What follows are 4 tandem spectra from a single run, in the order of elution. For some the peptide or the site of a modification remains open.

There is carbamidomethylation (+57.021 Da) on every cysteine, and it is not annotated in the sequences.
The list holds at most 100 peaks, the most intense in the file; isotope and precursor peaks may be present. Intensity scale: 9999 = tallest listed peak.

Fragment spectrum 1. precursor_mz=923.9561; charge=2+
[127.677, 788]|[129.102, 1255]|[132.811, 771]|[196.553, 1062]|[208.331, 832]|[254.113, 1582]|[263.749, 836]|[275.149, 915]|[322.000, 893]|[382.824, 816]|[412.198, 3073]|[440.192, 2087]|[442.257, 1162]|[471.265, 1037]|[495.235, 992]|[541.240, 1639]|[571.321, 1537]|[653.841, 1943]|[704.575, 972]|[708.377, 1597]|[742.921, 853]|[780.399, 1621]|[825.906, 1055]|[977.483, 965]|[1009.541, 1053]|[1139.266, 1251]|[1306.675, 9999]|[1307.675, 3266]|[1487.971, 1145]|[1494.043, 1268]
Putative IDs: {"[Formyl]-AGPWTPEATVTHPEAVR": 0.40}
Matched peaks:
571.32  y5
708.38  y6 +H
1009.54  y9 +TVT
1306.68  y12 +PEA
653.84  y12(2+)
254.11  b3 +[Formyl]-AGP
440.19  b4 +W
541.24  b5 +T
412.20  a4
1307.68  y12 isotope

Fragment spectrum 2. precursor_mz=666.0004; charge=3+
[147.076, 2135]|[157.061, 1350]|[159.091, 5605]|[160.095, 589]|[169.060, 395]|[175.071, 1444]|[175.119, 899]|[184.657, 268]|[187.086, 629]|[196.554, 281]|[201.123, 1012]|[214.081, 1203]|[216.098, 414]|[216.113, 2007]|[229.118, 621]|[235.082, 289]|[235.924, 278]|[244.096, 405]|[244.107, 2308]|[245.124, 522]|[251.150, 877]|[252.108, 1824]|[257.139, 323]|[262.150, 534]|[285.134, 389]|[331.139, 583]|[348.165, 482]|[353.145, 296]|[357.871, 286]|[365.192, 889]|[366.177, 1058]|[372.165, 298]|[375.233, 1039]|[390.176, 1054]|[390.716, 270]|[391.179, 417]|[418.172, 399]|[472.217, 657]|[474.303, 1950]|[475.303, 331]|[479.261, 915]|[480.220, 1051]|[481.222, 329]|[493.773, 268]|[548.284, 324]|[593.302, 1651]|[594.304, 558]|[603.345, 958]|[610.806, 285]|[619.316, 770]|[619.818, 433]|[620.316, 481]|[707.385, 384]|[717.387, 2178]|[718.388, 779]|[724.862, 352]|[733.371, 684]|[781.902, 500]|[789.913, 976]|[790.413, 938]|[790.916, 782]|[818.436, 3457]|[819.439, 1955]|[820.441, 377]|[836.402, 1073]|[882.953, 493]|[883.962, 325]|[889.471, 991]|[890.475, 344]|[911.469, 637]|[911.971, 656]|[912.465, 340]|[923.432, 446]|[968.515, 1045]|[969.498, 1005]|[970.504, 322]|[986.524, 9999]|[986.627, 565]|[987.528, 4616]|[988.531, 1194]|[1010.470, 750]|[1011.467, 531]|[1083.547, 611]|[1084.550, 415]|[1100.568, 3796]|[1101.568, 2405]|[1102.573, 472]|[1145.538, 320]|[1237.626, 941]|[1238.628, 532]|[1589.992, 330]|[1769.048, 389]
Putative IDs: {"SSGWLDIHNPATNEVISR": 0.75}
Matched peaks:
175.12  y1 +R
262.15  y2 +S
375.23  y3 +I
474.30  y4 +V
603.35  y5 +E
717.39  y6 +N
818.44  y7 +T
889.47  y8 +A
986.52  y9 +P
1100.57  y10 +N
1237.63  y11 +H
619.32  y11(2+)
733.37  y13(2+) +DI
789.91  y14(2+) +L
882.95  y15(2+) +W
911.47  y16(2+) +G
175.07  b2 +SS
418.17  b4 +GW
1010.47  b9
245.12  y2-NH3
968.52  y9-H2O
969.50  y9-NH3
1083.55  y10-NH3
610.81  y11-NH3(2+)
724.86  y13-NH3(2+)
157.06  b2-H2O
214.08  b3-H2O
147.08  a2
390.18  a4
201.12  int. IS
216.10  int. TN
216.11  int. GW-CO
229.12  int. LD
244.11  int. GW
251.15  int. IH
252.11  int. HN
331.14  int. SGW
365.19  int. IHN
366.18  int. DIH
472.22  int. GWLD
479.26  int. LDIH
480.22  int. DIHN
159.09  imm W
160.10  imm W isotope
391.18  a4 isotope
475.30  y4 isotope
481.22  int. DIHN isotope
619.82  y11(2+) isotope
620.32  y11(2+) 2nd isotope
718.39  y6 isotope
790.41  y14(2+) isotope
790.92  y14(2+) 2nd isotope
819.44  y7 isotope
820.44  y7 2nd isotope
890.48  y8 isotope
911.97  y16(2+) isotope
912.47  y16(2+) 2nd isotope
970.50  y9-NH3 isotope
987.53  y9 isotope
988.53  y9 2nd isotope
1011.47  b9 isotope
1084.55  y10-NH3 isotope
1101.57  y10 isotope
1102.57  y10 2nd isotope
1238.63  y11 isotope

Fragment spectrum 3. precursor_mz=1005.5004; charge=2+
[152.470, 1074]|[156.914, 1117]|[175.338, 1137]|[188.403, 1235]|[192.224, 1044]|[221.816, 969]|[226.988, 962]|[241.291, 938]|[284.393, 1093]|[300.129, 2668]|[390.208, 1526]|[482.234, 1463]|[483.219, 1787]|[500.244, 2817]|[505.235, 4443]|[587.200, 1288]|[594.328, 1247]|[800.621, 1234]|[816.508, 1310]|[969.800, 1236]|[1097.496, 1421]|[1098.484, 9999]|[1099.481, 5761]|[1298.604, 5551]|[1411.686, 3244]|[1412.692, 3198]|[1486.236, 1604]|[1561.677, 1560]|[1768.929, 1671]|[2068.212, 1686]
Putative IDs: {"TVNNAVITVPAYFN[Deamidated]DSQR": 0.90}
Molecular formula: C88H136N24O30; Calculated mass: 2008.9854 Da; Cleavages seen: 6 of 17; Stretches of unproven order: T1-A5, T8-V9, P10-N14, S16-R18
Matched peaks:
390.21  y3 +SQR
505.24  y4 +D
1098.48  y9
1298.60  y11 +TV
1411.69  y12 +I
500.24  b5
482.23  b5-H2O
483.22  b5-NH3
300.13  int. NNA
1099.48  y9 isotope
1412.69  y12 isotope

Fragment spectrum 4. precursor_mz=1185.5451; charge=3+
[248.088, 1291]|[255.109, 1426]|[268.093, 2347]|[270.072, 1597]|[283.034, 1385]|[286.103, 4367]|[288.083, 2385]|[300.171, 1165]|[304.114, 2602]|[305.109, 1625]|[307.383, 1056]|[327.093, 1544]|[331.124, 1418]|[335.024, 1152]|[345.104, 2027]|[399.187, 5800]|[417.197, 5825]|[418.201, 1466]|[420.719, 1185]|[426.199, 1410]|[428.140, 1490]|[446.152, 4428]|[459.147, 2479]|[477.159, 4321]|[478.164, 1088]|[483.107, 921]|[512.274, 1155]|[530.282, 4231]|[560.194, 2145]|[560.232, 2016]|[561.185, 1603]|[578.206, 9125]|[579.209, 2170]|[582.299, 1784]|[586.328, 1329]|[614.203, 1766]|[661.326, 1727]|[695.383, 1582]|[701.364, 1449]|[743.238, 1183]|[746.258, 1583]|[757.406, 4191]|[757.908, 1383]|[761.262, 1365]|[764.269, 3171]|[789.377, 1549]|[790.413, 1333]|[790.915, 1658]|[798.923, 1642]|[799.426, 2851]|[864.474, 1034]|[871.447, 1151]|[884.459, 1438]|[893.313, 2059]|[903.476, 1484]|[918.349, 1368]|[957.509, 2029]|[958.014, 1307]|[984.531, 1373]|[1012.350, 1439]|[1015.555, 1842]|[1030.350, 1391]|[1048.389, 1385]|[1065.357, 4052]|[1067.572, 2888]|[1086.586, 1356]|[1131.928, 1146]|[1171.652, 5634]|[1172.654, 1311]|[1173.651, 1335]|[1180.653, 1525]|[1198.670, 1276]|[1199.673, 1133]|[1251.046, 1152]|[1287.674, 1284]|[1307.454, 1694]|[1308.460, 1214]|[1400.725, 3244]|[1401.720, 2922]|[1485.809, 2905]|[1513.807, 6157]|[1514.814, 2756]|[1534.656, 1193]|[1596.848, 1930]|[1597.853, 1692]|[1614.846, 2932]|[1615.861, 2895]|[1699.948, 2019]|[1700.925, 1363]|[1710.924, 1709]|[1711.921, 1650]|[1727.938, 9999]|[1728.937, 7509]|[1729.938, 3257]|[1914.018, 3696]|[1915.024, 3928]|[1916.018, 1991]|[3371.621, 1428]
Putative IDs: {"DSTLIMQLLRDNLTLW[Oxidation]TSENQGDEGETGDGDN isolated at M+1": 0.90}
Molecular formula: C145H229N41O61S; Calculated mass: 3552.5798 Da; Cleavages seen: 19 of 31; Stretches of unproven order: D1-T3, D11-N12, W16-E19, N20-Q21, G22-D23, G25-E26, G28-D29, D31-N32
Matched peaks:
248.09  y2 +DN
305.11  y3 +G
477.16  y5 +GD
578.21  y6 +T
764.27  y8 +GE
893.31  y9 +E
1065.36  y11 +GD
1307.45  y13 +NQ
304.11  b3 +DST
417.20  b4 +L
530.28  b5 +I
661.33  b6 +M
789.38  b7 +Q
1015.56  b9 +LL
1171.65  b10 +R
586.33  b10(2+)
1400.73  b12 +DN
1513.81  b13 +L
757.41  b13(2+)
1614.85  b14 +T
1727.94  b15 +L
864.47  b15(2+)
288.08  y3-NH3
459.15  y5-H2O
560.19  y6-H2O
561.19  y6-NH3
746.26  y8-H2O
286.10  b3-H2O
399.19  b4-H2O
512.27  b5-H2O
884.46  b8-H2O
1596.85  b14-H2O
798.92  b14-H2O(2+)
1710.92  b15-NH3
1485.81  a13
1699.95  a15
331.12  int. SEN
345.10  int. GDGD
418.20  b4 isotope
478.16  y5 isotope
579.21  y6 isotope
757.91  b13(2+) isotope
799.43  b14-H2O(2+) isotope
1172.65  b10 isotope
1173.65  b10 2nd isotope
1308.46  y13 isotope
1401.72  b12 isotope
1514.81  b13 isotope
1597.85  b14-H2O isotope
1615.86  b14 isotope
1711.92  b15-NH3 isotope
1728.94  b15 isotope
1729.94  b15 2nd isotope

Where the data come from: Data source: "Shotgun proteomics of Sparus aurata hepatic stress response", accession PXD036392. The biological material was derived from Sparus aurata. Conditions of this sample: material: liver; trial: overcrowding; time: 54 days. Digestion: trypsin. Which instrument? Q Exactive.